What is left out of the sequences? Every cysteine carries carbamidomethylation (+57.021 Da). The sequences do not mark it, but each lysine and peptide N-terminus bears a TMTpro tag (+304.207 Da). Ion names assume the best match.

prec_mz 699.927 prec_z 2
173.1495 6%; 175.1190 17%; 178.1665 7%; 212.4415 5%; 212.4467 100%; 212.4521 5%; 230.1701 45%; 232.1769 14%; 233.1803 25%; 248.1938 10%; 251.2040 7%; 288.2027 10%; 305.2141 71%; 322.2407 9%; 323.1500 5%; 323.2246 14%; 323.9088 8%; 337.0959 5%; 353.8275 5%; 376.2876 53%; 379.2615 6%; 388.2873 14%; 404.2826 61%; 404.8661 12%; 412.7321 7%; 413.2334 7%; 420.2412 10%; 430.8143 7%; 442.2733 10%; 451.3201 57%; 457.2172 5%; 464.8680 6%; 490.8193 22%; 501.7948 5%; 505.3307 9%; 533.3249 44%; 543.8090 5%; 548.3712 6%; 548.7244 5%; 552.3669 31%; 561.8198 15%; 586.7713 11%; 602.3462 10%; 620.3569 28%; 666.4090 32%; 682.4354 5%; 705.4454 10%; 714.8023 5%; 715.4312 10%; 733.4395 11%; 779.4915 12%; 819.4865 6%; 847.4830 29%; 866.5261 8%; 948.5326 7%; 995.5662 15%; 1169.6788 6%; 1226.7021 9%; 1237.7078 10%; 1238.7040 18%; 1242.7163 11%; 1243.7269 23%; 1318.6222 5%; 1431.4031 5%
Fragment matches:
451.3201  y1
552.3669  y2
666.4090  y3
779.4915  y4
866.5261  y5
995.5662  y6
404.2826  b1
533.3249  b2
620.3569  b3
733.4395  b4
847.4830  b5
948.5326  b6
602.3462  b3-H2O
715.4312  b4-H2O
376.2876  a1
505.3307  a2
705.4454  a4
819.4865  a5
305.2141  intact tag
Interpretation: VESLNTK (high)
Modified residues: only the fixed ones | Molecular formula: C49[13C]14H109N11[15N]4O19 | Matched intensity: 48% | Residues whose order the peaks leave open: none

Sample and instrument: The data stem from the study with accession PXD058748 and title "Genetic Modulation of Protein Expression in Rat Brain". The biological material was derived from Rattus norvegicus. Digestion enzyme: trypsin. Fragment spectra were generated by HCD and measured on Orbitrap Fusion.